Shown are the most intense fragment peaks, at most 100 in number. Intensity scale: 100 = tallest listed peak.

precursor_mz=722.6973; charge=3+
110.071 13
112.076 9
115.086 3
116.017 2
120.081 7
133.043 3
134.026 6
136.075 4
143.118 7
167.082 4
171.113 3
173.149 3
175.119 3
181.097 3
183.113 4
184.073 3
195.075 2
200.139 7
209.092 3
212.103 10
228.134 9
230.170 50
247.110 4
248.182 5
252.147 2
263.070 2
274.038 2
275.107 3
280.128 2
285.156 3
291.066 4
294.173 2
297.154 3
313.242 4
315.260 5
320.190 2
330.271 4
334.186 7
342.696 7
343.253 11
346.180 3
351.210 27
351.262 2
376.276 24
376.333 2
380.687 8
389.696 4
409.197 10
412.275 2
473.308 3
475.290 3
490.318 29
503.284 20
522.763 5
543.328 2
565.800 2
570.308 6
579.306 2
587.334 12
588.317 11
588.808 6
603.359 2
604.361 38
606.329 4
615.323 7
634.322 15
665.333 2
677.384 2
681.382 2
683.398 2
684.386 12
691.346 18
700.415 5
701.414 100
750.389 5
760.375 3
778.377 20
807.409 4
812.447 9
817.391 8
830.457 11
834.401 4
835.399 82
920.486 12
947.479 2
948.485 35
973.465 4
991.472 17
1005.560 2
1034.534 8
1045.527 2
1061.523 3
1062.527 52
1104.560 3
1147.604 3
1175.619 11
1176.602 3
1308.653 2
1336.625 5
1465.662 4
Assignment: no reliable match

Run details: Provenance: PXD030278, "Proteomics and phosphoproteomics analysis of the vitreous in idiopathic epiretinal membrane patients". Taxonomy: Homo sapiens. Protease: trypsin. Data were collected with HCD fragmentation on Orbitrap Exploris 480.